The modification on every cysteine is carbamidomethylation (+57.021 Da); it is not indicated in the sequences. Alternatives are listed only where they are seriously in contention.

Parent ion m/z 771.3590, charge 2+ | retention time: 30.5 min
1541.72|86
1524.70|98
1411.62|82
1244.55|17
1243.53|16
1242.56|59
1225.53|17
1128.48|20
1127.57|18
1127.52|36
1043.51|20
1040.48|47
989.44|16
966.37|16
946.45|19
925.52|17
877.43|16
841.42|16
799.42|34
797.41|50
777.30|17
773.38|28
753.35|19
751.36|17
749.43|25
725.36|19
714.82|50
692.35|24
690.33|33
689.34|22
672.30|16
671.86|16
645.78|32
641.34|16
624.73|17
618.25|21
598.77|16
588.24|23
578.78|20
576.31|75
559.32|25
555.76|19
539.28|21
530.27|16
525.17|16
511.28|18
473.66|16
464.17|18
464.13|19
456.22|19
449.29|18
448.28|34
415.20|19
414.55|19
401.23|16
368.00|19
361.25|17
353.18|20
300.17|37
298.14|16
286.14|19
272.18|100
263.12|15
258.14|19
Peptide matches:
1) LWN[Deamidated]SDQGYESTLK - 0.99
Mods: deamidation on N3; Calculated monoisotopic mass: 1540.7046 Da; Cleavages seen: 7 of 12; Protein: Oxidoreductase, aldo/keto reductase family (BruAb2_0178, Q579R2); Neutral mass: 1540.703 Da
Identified fragments:
1541.72|86 p
1524.70|98 ?
1411.62|82 y(12)-NH3
1244.55|17 ?
1243.53|16 ?
1242.56|59 y(11)
1225.53|17 y(11)-NH3
1128.48|20 ?
1127.57|18 ?
1127.52|36 y(10)
1043.51|20 ?
1040.48|47 y(9)
989.44|16 ?
966.37|16 ?
946.45|19 ?
925.52|17 ?
877.43|16 ?
841.42|16 ?
799.42|34 ?
797.41|50 y(7)
777.30|17 ?
773.38|28 ?
753.35|19 ?
751.36|17 ?
749.43|25 ?
725.36|19 ?
714.82|50 y(12)++
692.35|24 ?
690.33|33 ?
689.34|22 ?
672.30|16 ?
671.86|16 ?
645.78|32 ?
641.34|16 ?
624.73|17 ?
618.25|21 ?
598.77|16 ?
588.24|23 ?
578.78|20 ?
576.31|75 ?
559.32|25 y(5)-H2O
555.76|19 y(10)-NH3++
539.28|21 ?
530.27|16 ?
525.17|16 ?
511.28|18 ?
473.66|16 ?
464.17|18 ?
464.13|19 ?
456.22|19 ?
449.29|18 ?
448.28|34 y(4)
415.20|19 b(3)
414.55|19 ?
401.23|16 ?
368.00|19 ?
361.25|17 y(3)
353.18|20 ?
300.17|37 b(2)
298.14|16 ?
286.14|19 ?
272.18|100 a(2)
263.12|15 ?
258.14|19 ?

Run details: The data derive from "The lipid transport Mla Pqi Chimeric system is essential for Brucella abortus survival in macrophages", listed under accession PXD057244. Material from Brucella abortus was analysed. Recorded for this sample: material: cell lysate; extract: Strep-tag affinity pull-down of MpcA (MagStrep XT beads). The enzyme used for digestion was trypsin. Source instrument: timsTOF Pro.